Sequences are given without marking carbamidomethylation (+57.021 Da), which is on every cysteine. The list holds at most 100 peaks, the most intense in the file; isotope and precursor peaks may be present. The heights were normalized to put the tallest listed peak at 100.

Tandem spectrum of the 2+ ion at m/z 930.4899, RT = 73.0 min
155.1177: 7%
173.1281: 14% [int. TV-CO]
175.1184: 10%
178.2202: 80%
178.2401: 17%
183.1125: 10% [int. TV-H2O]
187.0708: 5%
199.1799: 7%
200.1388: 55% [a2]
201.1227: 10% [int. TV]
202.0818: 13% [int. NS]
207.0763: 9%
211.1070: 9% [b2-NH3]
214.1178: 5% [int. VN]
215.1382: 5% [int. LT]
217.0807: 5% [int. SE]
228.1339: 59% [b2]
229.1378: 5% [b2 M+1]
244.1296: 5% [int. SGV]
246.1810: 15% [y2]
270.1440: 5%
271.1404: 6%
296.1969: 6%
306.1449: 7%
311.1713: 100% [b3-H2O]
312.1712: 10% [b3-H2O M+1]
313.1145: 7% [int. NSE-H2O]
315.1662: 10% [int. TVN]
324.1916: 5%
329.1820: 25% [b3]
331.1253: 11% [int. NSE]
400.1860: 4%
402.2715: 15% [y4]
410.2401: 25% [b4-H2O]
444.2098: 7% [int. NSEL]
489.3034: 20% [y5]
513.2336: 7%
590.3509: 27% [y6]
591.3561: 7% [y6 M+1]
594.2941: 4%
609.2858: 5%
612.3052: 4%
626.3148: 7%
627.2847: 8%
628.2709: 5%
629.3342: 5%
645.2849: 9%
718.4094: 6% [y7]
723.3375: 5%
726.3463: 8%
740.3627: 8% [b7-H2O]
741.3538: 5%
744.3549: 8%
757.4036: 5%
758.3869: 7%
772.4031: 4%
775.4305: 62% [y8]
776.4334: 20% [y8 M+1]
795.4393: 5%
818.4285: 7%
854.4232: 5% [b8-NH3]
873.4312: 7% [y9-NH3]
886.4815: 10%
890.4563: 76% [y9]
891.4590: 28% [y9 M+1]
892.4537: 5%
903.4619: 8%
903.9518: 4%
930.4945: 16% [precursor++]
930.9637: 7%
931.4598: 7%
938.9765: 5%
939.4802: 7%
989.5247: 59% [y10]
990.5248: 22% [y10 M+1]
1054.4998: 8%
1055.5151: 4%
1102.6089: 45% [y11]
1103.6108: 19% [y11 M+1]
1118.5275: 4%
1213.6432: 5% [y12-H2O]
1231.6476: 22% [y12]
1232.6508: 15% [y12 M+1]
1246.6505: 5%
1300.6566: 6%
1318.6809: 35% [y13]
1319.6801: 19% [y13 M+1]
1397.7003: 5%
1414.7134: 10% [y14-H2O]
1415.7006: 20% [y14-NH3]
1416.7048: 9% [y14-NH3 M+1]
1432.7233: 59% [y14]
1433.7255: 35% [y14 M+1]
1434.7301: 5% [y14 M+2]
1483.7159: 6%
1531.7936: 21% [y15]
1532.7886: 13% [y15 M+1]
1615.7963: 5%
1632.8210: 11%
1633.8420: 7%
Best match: NLTVNSELVDGQTSGVVK
Posterior probability: 0.99
Elemental formula: C78H134N22O30
Calculated mass: 1858.9636 Da
Mass error: +0.9 ppm
Matched intensity: 74%
Bond coverage: 14 of 17
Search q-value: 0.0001

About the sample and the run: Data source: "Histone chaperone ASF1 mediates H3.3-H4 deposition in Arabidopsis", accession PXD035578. The biological material was derived from Arabidopsis thaliana. Sample conditions: strain: Col-0; method: IP-MS, 140 min gradient, Orbitrap. The enzyme used for digestion was trypsin. Peptides were fragmented with HCD.